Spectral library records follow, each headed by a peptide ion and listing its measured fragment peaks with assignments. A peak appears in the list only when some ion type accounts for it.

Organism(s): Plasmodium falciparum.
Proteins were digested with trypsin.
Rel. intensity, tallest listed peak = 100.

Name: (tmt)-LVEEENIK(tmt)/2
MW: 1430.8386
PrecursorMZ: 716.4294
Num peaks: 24
102.055 2 imm E
230.170 100 intact tag
315.259 15 a1
343.254 30 b1
376.275 33 y1
414.329 4 a2
442.322 14 b2
489.360 11 y2
571.365 12 b3
603.403 10 y3
672.416 3 a4
700.408 9 b4
707.427 7 precursor-H2O^2
707.916 4 precursor-NH3^2
732.444 7 y4
829.450 9 b5
843.479 1 y5-H2O
861.486 9 y5
943.492 14 b6
972.526 3 y6-H2O
990.528 12 y6
1028.586 3 a7
1056.574 9 b7
1089.597 17 y7
Estimated confidence: very high

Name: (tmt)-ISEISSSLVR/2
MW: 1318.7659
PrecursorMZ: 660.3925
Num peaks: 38
102.055 1 imm E
112.087 5 imm R-NH3
157.108 1 y1-H2O
158.092 8 y1-NH3
175.119 59 y1
217.082 2 int SE
230.170 100 intact tag
257.160 8 y2-NH3
274.188 2 y2
315.258 21 a1
343.253 25 b1
370.243 4 y3-NH3
387.273 1 y3
402.291 4 a2
430.285 6 b2
474.303 1 y4
531.333 4 a3
559.327 23 b3
561.336 1 y5
648.367 7 y6
651.383 20 precursor-H2O^2
672.411 15 b4
741.433 2 b5-H2O
759.441 6 b5
761.449 15 y7
818.477 1 a6
828.461 5 b6-H2O
846.475 7 b6
872.480 1 y8-H2O
890.491 7 y8
905.510 3 a7
915.496 16 b7-H2O
933.506 24 b7
959.512 4 y9-H2O
977.523 44 y9
1018.594 4 a8
1028.581 8 b8-H2O
1046.592 12 b8
Estimated confidence: very high

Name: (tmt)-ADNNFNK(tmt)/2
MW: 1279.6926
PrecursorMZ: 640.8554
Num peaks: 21
120.081 6 imm F
230.170 100 intact tag
273.212 11 a1
301.206 8 b1
376.276 22 y1
416.233 28 b2
490.318 10 y2
502.281 2 a3
530.275 5 b3
616.323 2 a4
631.848 8 precursor-H2O^2
632.338 22 precursor-NH3^2
637.384 7 y3
644.319 8 b4
734.398 2 y4-NH3
751.427 7 y4
791.386 8 b5
865.471 16 y5
877.438 2 a6
905.427 6 b6
980.497 10 y6
Estimated confidence: very high